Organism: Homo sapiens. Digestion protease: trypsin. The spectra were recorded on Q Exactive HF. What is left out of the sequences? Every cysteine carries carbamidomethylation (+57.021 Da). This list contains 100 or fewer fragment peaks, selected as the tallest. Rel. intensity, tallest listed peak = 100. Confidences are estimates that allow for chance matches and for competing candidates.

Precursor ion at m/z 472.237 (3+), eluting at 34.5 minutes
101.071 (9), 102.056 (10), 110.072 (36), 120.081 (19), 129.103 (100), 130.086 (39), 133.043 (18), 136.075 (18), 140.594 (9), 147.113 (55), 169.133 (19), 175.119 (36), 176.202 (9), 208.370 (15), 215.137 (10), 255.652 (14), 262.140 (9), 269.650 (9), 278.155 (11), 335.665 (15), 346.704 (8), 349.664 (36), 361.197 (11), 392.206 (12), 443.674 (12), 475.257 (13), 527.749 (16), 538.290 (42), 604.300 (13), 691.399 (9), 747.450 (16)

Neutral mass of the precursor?
The expression (m/z − 1.00728) × 3 evaluates to 1413.689 Da.

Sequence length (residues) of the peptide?
Residues: 11.

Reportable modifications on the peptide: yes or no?
No, none to report.

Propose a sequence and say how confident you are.
MRIHCLENVDK (99%)

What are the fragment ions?
102.056 Imm-E; 110.072 Imm-H; 129.103 y1-H2O; 130.086 y1-NH3; 133.043 Imm-C(cam); 147.113 y1; 262.140 y2; 269.650 b4 2+; 349.664 b5 2+; 475.257 y4; 527.749 b8 2+; 538.290 b4; 604.300 y5

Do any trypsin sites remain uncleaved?
1, on the C-terminal side of R2.

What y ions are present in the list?
y1, y2, y4 and y5.

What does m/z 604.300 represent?
m/z 604.300 is y5: the last 5 residues (ENVDK), charge 1+.

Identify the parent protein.
Spectrin beta chain, erythrocytic (SPTB, P11277), residues 108 to 118; it is shared, with other genes numbering 2.